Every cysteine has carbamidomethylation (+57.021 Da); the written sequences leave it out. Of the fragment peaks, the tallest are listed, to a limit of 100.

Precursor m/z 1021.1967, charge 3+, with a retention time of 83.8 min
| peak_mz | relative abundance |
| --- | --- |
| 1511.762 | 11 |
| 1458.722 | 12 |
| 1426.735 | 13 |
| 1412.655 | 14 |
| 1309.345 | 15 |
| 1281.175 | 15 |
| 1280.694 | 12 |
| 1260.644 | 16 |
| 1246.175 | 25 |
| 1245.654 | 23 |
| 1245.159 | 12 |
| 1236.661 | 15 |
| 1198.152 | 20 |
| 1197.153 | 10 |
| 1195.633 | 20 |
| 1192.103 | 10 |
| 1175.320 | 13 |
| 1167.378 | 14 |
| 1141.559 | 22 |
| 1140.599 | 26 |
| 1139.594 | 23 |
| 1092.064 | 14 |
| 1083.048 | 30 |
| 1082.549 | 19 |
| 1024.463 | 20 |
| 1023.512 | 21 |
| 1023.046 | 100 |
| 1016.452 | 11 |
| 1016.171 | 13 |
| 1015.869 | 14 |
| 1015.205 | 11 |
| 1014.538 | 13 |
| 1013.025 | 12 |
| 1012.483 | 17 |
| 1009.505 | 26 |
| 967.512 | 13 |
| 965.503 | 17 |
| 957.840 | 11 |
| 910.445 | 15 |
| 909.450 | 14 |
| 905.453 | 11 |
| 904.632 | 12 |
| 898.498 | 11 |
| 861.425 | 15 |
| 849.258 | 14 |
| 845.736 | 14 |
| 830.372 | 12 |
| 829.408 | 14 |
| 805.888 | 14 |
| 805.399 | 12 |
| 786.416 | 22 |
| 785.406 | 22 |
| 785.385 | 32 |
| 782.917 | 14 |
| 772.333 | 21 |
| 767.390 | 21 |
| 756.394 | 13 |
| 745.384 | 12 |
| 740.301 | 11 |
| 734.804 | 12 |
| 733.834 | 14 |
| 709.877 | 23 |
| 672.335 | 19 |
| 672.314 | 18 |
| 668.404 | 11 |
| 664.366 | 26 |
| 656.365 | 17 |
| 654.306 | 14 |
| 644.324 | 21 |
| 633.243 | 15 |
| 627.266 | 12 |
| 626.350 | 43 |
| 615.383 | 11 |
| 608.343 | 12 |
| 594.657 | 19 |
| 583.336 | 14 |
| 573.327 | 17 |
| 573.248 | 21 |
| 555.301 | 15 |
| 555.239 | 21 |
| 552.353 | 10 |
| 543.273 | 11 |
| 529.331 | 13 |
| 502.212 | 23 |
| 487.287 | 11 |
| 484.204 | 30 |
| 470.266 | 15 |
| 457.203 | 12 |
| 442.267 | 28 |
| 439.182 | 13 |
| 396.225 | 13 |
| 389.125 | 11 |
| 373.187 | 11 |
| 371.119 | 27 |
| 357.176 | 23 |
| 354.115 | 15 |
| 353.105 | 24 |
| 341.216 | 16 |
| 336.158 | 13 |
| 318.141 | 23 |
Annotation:
y5 529.331
y13^2 745.384
y17^2 965.503
y19^2 +FS 1082.549
y21^2 +IL 1195.633
y22^2 +V 1245.159
y23^2 +A 1280.694
b4 389.125
b5 +I 502.212
b6 +A 573.248
b7 +V 672.314
b8 +I 785.406
b9 +L 898.498
y22-NH3^2 1236.661
b4-H2O 371.119
b5-H2O 484.204
b6-H2O 555.239
b7-H2O 654.306
b8-H2O 767.390
a7 644.324
precursor-H2O^3 1015.205
y19^2 iso1 1083.048
y22^2 iso1 1245.654
Likeliest peptide: EGDSIAVILFSGVHFYTGQHFNIPAITK
Confidence: high
Formula: C143H213N35O40
Explained intensity: 24%
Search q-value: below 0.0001
From protein: Kynureninase (KYNU, Q16719)
Taxon: Homo sapiens

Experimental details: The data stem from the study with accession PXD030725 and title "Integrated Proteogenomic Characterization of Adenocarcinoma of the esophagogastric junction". Sampled organism(s): Homo sapiens. Recorded for this sample: material: esophagogastric junction tissue. Proteolysis was carried out with trypsin. MS instrument: autoflex.